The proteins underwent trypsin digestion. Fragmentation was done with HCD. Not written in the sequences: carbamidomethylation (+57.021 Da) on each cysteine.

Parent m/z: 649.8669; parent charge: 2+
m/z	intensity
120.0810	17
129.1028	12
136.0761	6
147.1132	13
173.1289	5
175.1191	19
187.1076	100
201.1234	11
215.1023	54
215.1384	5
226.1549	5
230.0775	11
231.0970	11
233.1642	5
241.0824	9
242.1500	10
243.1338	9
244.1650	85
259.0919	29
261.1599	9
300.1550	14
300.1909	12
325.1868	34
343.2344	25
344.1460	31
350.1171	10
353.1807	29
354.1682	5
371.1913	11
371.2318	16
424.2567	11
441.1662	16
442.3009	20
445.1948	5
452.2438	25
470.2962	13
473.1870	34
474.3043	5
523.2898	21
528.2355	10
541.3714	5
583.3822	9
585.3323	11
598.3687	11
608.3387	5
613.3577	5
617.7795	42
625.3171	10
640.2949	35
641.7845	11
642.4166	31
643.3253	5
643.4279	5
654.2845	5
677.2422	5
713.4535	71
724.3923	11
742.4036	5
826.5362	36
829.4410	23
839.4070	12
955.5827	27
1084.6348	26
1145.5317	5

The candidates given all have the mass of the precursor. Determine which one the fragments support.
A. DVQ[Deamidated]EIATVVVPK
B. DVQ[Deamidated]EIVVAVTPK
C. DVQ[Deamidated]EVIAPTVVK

Option: A; peptide: DVQ[Deamidated]EIATVVVPK. Matched b and y ions per candidate: 13 for A, 9 for B and 7 for C.

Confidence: 99%
Fragment matches: 129.1028 is y1-H2O, 147.1132 is y1, 173.1289 is int(TV-CO), 187.1076 is a2, 201.1234 is int(TV), 215.1023 is b2, 215.1384 is int(EI-CO), 226.1549 is y2-H2O, 231.0970 is int(Q[Deamidated]E-CO), 241.0824 is int(Q[Deamidated]E-H2O), 243.1338 is int(EI), 244.1650 is y2, 259.0919 is int(Q[Deamidated]E), 300.1909 is int(TVV), 343.2344 is y3, 344.1460 is b3, 442.3009 is y4, 445.1948 is a4, 473.1870 is b4, 541.3714 is y5, 642.4166 is y6, 713.4535 is y7, 826.5362 is y8, 839.4070 is b8-H2O, 955.5827 is y9, 1084.6348 is y10